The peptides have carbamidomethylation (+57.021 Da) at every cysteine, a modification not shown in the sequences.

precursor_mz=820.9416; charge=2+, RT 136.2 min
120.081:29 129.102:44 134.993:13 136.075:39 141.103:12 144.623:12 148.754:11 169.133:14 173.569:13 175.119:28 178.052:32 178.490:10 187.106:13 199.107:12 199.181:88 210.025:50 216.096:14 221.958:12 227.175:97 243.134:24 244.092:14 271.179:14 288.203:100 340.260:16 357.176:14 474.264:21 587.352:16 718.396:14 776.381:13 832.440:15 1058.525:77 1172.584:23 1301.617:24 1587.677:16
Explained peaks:
* 175.119 = y1 +R
* 288.203 = y2 +L
* 474.264 = y4 +AD
* 587.352 = y5 +L
* 718.396 = y6 +M
* 832.440 = y7 +N
* 1058.525 = y9 +PE
* 1172.584 = y10 +N
* 1301.617 = y11 +E
* 227.175 = b2 +LL
* 340.260 = b3 +L
* 271.179 = y2-NH3
* 199.181 = a2
* 216.096 = internal EN-CO
* 243.134 = internal LE
* 244.092 = internal EN
* 357.176 = internal LEN
Assignment: LLLENPENMLADLR (99%)
Modified residues: none
Formula: C71H121N19O23S
Precursor mass error: +5.1 ppm
From protein: Dihydrolipoamide acetyltransferase component of pyruvate dehydrogenase complex (LtaPh_0501900, A0A640K9E7)
Residues: 466-479
Protein's organism: Leishmania tarentolae

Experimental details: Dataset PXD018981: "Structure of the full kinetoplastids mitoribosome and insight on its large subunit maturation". Species listed for the study: Leishmania tarentolae and Trypanosoma cruzi cruzi. The protease here was trypsin. Spectra were recorded on Q Exactive using HCD fragmentation.